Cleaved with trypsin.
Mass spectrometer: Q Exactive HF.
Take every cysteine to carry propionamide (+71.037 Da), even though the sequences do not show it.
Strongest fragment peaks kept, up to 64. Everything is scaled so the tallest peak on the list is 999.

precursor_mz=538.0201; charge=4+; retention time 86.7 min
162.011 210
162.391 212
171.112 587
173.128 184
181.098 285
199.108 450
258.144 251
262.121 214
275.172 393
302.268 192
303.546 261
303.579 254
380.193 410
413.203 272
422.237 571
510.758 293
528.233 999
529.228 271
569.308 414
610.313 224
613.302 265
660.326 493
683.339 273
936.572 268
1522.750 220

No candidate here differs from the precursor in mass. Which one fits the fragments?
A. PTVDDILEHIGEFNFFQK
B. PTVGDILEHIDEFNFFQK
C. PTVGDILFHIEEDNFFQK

A, sequence PTVDDILEHIGEFNFFQK.

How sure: 99%
Identified fragments:
a2	171.112
b2-H2O	181.098
b2	199.108
y2-NH3	258.144
internal FN	262.121
y2	275.172
internal LEH	380.193
b4	413.203
y3	422.237
b9 2+	510.758
b5	528.233
y4	569.308
b12 2+	660.326
y5	683.339